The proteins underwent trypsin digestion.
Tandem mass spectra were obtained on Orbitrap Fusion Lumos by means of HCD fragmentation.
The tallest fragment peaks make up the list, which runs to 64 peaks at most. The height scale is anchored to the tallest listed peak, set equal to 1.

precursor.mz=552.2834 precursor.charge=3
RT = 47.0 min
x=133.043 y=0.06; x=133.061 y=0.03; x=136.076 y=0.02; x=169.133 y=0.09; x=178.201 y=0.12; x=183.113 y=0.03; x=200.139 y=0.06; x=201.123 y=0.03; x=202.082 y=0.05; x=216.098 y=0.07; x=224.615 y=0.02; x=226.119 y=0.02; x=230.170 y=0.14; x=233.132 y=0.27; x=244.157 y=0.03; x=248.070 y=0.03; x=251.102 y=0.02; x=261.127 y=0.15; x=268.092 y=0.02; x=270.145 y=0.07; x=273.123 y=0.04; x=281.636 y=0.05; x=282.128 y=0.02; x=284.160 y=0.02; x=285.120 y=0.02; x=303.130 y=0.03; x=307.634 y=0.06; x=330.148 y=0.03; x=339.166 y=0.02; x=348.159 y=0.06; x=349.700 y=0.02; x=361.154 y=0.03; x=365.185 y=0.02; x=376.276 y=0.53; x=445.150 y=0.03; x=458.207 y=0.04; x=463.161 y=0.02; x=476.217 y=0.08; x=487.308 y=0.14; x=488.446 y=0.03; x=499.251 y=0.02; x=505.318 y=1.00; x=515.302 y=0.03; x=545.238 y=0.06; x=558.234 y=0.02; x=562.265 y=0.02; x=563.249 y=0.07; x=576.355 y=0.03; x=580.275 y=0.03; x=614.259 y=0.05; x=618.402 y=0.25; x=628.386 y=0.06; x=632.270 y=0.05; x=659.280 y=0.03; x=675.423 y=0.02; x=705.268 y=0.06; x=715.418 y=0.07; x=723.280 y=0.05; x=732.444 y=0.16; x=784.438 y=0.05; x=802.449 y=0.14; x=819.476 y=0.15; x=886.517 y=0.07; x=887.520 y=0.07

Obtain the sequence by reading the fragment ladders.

Precursor m/z 552.2834 at 3+ works out to 1653.828 Da neutral mass.

Take water plus a proton (19.018) as the start and read the y series from the C-terminus:
y1 376.276: +357.258 = K(+229.16)
y2 505.318: +129.042 = E
y3 618.402: +113.084 = L/I
y4 732.444: +114.042 = N
y5 819.476: +87.032 = S
From the final y ion to the whole peptide (MH+): 835.36 = an open gap

Take a proton (1.007) as the start and read the b series from the N-terminus:
b2 261.127: +260.120 = a gap consistent with L/I + M(+15.99), or P + Y
b3 348.159: +87.032 = S
b4 476.217: +128.058 = Q
b5 563.249: +87.032 = S
b6 723.280: +160.031 = C(+57.02)

Joining the ladders at b 723.280 and y 819.476: 113.09 = L/I

Putting the steps together: [260.120 Da]SQSC[Carbamidomethyl]LSNLEK[TMT6plex]. This is not a full sequence. L is written for L/I.

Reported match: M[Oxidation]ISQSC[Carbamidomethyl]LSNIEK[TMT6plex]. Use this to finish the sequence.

260.120 = M[Oxidation]I (calculated 260.119)
The peptide's calculated mass is 1653.827 Da.

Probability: 99%
Ion assignments: 376.28 = y1, 505.32 = y2, 618.40 = y3, 732.44 = y4, 819.48 = y5, 261.13 = b2, 348.16 = b3, 476.22 = b4, 563.25 = b5, 723.28 = b6, 487.31 = y2-H2O, 244.16 = y2-H2O++, 715.42 = y4-NH3, 802.45 = y5-NH3, 284.16 = b3-CH4SO, 330.15 = b3-H2O, 458.21 = b4-H2O, 499.25 = b5-CH4SO, 545.24 = b5-H2O, 659.28 = b6-CH4SO, 705.27 = b6-H2O, 233.13 = a2, 183.11 = internal IS-H2O, 201.12 = internal IS, 202.08 = internal SN, 216.10 = internal SQ, 248.07 = internal SC[Carbamidomethyl], 285.12 = internal SQS-H2O, 303.13 = internal SQS, 361.15 = internal SC[Carbamidomethyl]L, 463.16 = internal SQSC[Carbamidomethyl], 133.04 = imm. C(cam), 230.17 = whole tag